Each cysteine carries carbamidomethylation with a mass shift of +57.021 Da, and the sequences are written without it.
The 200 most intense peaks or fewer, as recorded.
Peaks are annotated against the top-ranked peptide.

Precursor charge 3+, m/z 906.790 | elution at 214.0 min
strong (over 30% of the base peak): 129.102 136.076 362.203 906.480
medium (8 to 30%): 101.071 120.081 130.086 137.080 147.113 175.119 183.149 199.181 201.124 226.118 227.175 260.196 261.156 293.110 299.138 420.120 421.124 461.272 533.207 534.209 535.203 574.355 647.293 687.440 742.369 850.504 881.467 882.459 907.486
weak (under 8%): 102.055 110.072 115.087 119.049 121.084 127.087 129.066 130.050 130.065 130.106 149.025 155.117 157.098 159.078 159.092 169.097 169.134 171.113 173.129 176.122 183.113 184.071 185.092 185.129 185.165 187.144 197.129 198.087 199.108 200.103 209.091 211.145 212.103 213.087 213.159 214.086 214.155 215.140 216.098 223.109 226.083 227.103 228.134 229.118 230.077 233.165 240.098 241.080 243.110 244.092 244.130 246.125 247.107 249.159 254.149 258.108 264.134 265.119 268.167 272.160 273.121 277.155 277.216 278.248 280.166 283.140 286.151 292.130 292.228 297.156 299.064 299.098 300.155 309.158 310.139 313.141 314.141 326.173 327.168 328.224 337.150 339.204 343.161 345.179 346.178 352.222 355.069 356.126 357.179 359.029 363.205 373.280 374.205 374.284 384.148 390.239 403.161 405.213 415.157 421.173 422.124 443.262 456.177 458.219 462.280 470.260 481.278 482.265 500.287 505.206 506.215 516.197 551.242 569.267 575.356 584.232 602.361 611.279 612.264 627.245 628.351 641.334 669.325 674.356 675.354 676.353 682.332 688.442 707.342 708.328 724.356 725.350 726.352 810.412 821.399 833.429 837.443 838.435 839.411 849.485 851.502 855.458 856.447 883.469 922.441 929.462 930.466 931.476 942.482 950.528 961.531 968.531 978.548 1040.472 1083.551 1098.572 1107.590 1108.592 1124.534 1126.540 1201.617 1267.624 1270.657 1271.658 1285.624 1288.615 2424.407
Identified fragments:
  147.113 y1
  261.156 y2
  362.203 y3
  461.272 y4
  574.355 y5
  687.440 y6
  850.504 y7
  1270.657 y10
  227.175 b2
  328.224 b3
  742.369 b7
  855.458 b8
  968.531 b9
  1285.624 b12
  129.102 y1-H2O
  130.086 y1-NH3
  244.130 y2-NH3
  345.179 y3-NH3
  443.262 y4-H2O
  961.531 y8-NH3
  481.278 b5-H2O
  482.265 b5-NH3
  724.356 b7-H2O
  725.350 b7-NH3
  837.443 b8-H2O
  838.435 b8-NH3
  950.528 b9-H2O
  1267.624 b12-H2O
  199.181 a2
  159.078 int(TG)
  173.129 int(VT-CO)
  183.113 int(VT-H2O)
  185.165 int(LV-CO)
  187.144 int(LT-CO)
  197.129 int(LT-H2O)
  198.087 int(TN-H2O)
  201.124 int(VT)
  213.159 int(LV)
  215.140 int(LT)
  216.098 int(TN)
  229.118 int(DL)
  240.098 int(EQ-H2O)
  243.110 int(NQ)
  244.092 int(QD)
  249.159 int(YI-CO)
  254.149 int(LTG-H2O)
  258.108 int(EQ)
  264.134 int(QY-CO)
  265.119 int(YE-CO)
  272.160 int(LTG)
  273.121 int(TGN)
  277.155 int(YI)
  292.130 int(QY)
  293.110 int(YE)
  357.179 int(QDL)
  390.239 int(YIL)
  403.161 int(YEQ-H2O)
  405.213 int(QYI)
  415.157 int(GNQD)
  421.173 int(YEQ)
  456.177 int(YYE)
  470.260 int(QDLL)
  584.232 int(YYEQ)
  101.071 imm. Q
  102.055 imm. E
  136.076 imm. Y
  137.080 imm. Y iso1
  363.205 y3 iso1
  575.356 y5 iso1
  688.442 y6 iso1
  726.352 b7-NH3 iso1
  851.502 y7 iso1
  1271.658 y10 iso1
Proposed peptides:
#1 LLTGNQDLLDN[Deamidated]SYYEQYILVTNK | 95%
Elemental formula: C122H188N28O42
Organism: Homo sapiens

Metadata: Source organism: Homo sapiens. The sample: material: peripheral blood mononuclear cells; treatment: inflammatory stimulation plus dexamethasone; extract: nuclear proteins; method: Q Exactive LC-MS/MS. Cleaved with trypsin. MS/MS fragmentation: HCD.